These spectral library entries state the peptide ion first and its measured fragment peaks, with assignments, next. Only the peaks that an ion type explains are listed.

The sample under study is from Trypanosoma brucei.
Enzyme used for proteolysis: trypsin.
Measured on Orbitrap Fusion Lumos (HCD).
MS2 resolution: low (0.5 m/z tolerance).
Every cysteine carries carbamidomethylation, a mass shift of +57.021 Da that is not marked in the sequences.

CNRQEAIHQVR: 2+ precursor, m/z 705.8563
133.09 10 a1
175.13 48 y1
274.21 13 y2
402.31 14 y3
431.24 19 b3
505.47 27 b8^2+
522.29 15 y4-17
539.35 29 y4
540.27 10 y4 isotope
569.17 37 y9^2+ or b9^2+
618.95 19 b10^2+
652.40 17 y5
660.34 16 a5
688.32 30 b5
697.31 100 parent-18^2+
723.52 29 y6
724.49 12 y6 isotope
759.39 10 b6
844.51 13 a7
852.61 18 y7
872.50 32 b7
873.45 13 b7 isotope
980.58 25 y8
981.59 15 y8 isotope
1009.55 21 b8
1137.61 12 b9
1236.67 11 b10
Probability correct: 99%

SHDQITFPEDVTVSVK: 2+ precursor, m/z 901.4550
147.09 79 y1
225.11 100 b2
246.17 60 y2
340.13 53 b3
528.28 56 b9^2+
581.19 67 b5
829.37 57 b7
973.60 55 y9
1221.70 69 y11
Probability correct: 99%